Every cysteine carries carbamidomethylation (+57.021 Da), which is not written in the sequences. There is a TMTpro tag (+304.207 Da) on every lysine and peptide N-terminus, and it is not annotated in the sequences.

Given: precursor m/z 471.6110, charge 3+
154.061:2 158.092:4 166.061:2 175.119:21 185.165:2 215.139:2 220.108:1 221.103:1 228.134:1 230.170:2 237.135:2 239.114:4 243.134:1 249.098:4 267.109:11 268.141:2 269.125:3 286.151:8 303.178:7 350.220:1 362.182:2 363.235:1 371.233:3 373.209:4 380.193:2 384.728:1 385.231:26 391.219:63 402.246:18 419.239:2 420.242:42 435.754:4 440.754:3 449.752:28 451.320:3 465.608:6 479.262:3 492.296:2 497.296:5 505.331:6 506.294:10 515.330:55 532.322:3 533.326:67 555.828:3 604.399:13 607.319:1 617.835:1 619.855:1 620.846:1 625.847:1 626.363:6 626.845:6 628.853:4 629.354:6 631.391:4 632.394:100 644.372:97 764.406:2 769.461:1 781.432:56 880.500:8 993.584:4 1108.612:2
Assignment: DLVHELVQR (99%)
Molecular formula: C56[13C]7H106N16[15N]2O18 | Precursor error: +0.3 ppm | Share of listed intensity explained: 91% | Protein match: Tumor necrosis factor alpha-induced protein 8-like protein 3 (Tnfaip8l3, Q3TBL6) | Organism: Mus musculus | Residues whose order the peaks leave open: none
Marked peaks:
632.394 → b3
644.372 → y5
533.326 → b2
391.219 → y6++
781.432 → y6
515.330 → y4
420.242 → b1
449.752 → b5++
385.231 → b4++
175.119 → y1
402.246 → y3
604.399 → a3
267.109 → internal HE
506.294 → b6++
880.500 → y7
286.151 → y2-NH3
303.178 → y2
465.608 → precursor-H2O+++
626.363 → y5-H2O
505.331 → a2
497.296 → y8++
239.114 → internal HE-CO
993.584 → y8
249.098 → internal HE-H2O
158.092 → y1-NH3
479.262 → internal LVHE
440.754 → y7++
555.828 → b7++
764.406 → y6-NH3
380.193 → internal HEL
362.182 → internal HEL-H2O
237.135 → internal VH
215.139 → internal EL-CO
228.134 → internal VQ
350.220 → internal LVH
243.134 → internal EL
619.855 → b8++

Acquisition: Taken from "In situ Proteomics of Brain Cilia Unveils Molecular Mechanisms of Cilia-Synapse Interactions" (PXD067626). Derived from Mus musculus. Sample conditions: extract: streptavidin-enriched biotinylated proteins; fraction: fraction 4. The enzyme used for digestion was trypsin. Fragmentation was done with HCD.